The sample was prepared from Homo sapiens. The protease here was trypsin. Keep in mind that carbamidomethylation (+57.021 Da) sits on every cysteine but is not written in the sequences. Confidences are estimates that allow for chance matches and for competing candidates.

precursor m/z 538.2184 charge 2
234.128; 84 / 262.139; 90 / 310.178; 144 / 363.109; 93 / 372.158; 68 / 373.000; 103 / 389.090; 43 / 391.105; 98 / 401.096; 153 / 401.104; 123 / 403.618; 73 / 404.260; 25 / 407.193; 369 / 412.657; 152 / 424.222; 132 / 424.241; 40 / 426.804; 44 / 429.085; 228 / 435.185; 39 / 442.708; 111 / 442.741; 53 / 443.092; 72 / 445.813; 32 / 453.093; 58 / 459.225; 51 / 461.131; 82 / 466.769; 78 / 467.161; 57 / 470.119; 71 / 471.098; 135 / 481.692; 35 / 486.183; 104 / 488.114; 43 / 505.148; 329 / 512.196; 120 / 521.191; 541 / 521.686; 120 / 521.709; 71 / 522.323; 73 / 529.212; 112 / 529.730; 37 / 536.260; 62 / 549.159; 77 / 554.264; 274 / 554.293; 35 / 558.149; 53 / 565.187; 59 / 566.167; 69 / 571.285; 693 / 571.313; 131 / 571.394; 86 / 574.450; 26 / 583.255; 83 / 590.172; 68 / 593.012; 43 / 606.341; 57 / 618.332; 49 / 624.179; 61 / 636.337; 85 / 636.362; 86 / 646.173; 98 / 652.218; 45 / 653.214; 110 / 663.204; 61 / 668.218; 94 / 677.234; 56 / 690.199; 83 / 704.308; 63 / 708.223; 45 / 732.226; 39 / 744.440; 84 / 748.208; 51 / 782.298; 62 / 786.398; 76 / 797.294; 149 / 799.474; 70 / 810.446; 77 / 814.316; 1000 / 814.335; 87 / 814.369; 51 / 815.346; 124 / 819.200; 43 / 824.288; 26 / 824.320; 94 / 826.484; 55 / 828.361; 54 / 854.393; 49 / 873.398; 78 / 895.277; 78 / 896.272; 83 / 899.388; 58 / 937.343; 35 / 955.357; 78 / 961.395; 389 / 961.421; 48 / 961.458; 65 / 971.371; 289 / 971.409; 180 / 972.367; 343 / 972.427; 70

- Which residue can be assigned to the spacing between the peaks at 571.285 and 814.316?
  The distance between the peaks is 243.031, which fits the residue mass of tyrosine (Y) with phosphorylation, 243.030.

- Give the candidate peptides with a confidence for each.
  1. NFY[Phospho]FNYK [99%]

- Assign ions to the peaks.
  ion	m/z
a2+	234.128
y2+	310.178
y3-NH3+	407.193
y3+	424.222
b3-NH3+	488.114
b3+	505.148
prec-H2O++	529.212
y4-NH3+	554.264
y4+	571.285
b4+	652.218
int. Y[Phospho]FNY	668.218
y5-NH3+	797.294
y5+	814.316
y6+	961.395

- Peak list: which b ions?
  b3 and b4.

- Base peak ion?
  The peak at m/z 814.316 is the ion y5+, which here means the last 5 residues (YFNYK), charge 1+.

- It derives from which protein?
  Nuclear receptor corepressor 1 (NCOR1, O75376), residues 664 to 670; it is shared, with other genes numbering 1.

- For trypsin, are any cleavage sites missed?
  Missed cleavages: none.